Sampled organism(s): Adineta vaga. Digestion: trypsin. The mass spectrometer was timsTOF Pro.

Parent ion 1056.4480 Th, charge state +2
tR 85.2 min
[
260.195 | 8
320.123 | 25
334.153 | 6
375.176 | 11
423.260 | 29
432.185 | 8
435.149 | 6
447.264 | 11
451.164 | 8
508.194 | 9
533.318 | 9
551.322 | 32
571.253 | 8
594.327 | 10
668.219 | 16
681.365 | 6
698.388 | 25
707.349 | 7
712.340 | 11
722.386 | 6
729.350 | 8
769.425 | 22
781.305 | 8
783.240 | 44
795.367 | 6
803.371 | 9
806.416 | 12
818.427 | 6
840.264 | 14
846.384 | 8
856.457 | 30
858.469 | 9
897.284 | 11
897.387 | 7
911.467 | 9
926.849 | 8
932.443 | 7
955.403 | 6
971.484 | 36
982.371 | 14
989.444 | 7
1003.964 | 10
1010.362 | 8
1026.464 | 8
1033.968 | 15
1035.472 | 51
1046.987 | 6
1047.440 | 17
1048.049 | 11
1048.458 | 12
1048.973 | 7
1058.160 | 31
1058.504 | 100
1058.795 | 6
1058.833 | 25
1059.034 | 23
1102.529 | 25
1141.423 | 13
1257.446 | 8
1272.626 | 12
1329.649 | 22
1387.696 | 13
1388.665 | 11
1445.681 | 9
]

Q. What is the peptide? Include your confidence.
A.
#1 FGN(+0.98)MGC(+57.02)DGGLMDSAFQYIK - 0.95

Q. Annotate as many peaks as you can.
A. 260.195 y2, 320.123 b3, 423.260 y3, 451.164 b4, 508.194 b5, 551.322 y4, 668.219 b6, 681.365 y5-NH3, 698.388 y5, 769.425 y6, 783.240 b7, 840.264 b8, 856.457 y7, 897.284 b9, 971.484 y8, 982.371 a10, 1010.362 b10, 1047.440 precursor-H2O(2+), 1102.529 y9, 1141.423 b11, 1272.626 y11, 1329.649 y12

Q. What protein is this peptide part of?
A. Cathepsin L (EDS130_LOCUS11381, A0A814BTU4, Adineta ricciae), residues 178 to 196; the same sequence is also encoded elsewhere (other genes: 16).

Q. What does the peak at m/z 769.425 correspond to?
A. m/z: 769.425 | Ion: y6 | Description: the last 6 residues (AFQYIK), charge 1+